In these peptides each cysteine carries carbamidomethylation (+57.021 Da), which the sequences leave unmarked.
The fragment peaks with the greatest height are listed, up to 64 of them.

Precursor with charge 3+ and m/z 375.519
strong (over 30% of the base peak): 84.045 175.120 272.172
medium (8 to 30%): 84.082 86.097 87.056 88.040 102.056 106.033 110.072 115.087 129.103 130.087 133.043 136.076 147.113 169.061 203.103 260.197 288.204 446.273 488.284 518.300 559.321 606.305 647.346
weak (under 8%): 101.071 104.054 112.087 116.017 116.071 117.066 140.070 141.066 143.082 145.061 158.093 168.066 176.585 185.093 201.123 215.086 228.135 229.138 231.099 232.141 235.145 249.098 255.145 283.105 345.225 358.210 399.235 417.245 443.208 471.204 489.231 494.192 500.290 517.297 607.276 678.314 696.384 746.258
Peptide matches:
1. EGNQHAAELR [near certain, 99%]
Mods: none; Chemical formula: C45H73N17O17; Calculated monoisotopic mass: 1123.5370 Da; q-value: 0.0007; Precursor neutral mass: 1123.535 Da; Residues whose order the peaks leave open: E1-Q4
Labelled peaks:
mz,ion
84.05,Imm-E-18
86.10,Imm-L/I
87.06,Imm-N
101.07,Imm-Q
102.06,a1
110.07,Imm-H
112.09,Imm-R-17
158.09,y1-17
169.06,b2-18
175.12,y1
283.11,b3-18
288.20,y2
399.24,y3-18
417.25,y3
488.28,y4
559.32,y5
696.38,y6

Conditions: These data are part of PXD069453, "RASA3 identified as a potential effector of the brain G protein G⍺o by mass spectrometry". Derived from Mus musculus. Recorded for this sample: material: whole brain lysate immunoprecipitate; treatment: anti-Gαo IP, GDP; dose: 100 µM nucleotide; extract: gel plug in-gel tryptic digest. The proteins were cleaved with trypsin. The instrument was Q Exactive Plus.